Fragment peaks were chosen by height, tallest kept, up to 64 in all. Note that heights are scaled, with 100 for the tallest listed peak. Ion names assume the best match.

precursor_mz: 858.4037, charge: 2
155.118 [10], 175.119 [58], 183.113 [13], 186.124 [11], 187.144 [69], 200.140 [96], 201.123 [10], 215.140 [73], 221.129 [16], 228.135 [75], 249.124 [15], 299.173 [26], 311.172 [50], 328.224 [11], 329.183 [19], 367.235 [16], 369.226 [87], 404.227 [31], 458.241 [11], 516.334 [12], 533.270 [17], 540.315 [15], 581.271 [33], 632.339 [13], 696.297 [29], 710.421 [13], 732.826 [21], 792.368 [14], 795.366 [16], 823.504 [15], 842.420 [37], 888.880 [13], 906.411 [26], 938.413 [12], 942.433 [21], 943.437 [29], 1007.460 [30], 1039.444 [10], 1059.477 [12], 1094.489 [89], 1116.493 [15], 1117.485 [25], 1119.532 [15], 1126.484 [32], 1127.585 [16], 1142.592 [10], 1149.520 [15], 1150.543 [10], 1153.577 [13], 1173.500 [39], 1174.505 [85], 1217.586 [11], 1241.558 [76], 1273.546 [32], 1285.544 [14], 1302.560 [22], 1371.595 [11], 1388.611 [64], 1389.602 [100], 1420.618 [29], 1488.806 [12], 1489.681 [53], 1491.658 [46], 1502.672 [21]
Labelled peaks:
y1 +R	175.119
y4 +YQD	581.271
y5 +D	696.297
y6 +V	795.366
y7 +F	942.433
y9 +GC[Propionamide]	1173.500
b2 +TL	215.140
b3 +L	328.224
a2	187.144
int(LSQ-H2O)	311.172
int(LSQ)	329.183
Likeliest peptide: TLLSQGC[Propionamide]FVDYQDR
Confidence in the match: more likely than not, 75%
Alternative assignments: anything else (less likely, 25%)

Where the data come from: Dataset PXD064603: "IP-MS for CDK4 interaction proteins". Source organism: Homo sapiens. Recorded for this sample: strain: HEK-293T; material: cells; genotype: Flag empty vector; treatment: anti-Flag immunoprecipitation; time: 48 h after transfection; extract: Flag M2-agarose pull-down, SDS-PAGE. Digestion: trypsin. Spectra were recorded on Orbitrap Fusion Lumos using HCD fragmentation.